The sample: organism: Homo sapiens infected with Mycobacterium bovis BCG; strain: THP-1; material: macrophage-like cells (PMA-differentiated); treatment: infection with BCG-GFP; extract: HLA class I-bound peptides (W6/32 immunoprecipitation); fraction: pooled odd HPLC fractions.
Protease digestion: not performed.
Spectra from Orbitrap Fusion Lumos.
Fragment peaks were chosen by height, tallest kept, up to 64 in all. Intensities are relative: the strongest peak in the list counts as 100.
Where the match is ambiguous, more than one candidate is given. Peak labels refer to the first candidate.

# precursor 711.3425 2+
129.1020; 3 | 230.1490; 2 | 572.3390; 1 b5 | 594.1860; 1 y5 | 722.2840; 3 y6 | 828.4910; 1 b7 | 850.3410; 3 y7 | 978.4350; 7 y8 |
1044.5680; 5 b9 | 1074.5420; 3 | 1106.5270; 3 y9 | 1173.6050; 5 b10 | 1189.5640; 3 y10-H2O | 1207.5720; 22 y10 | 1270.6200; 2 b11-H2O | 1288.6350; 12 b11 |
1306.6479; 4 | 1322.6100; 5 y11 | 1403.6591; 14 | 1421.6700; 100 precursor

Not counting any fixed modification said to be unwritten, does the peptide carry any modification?
No.

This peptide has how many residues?
Length: 12 residues.

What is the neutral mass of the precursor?
Result 1420.670 Da; calc: (m/z − 1.00728) × 2.

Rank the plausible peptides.
VDTKKQKTDEDD (firm)

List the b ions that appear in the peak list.
b5, b7, b9, b10 and b11.

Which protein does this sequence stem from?
Prothymosin alpha (PTMA, P06454, Homo sapiens), residues 100 to 111.

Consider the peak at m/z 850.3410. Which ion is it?
The peak at m/z 850.3410 comes from y7, that is, the last 7 residues (QKTDEDD), charge 1+.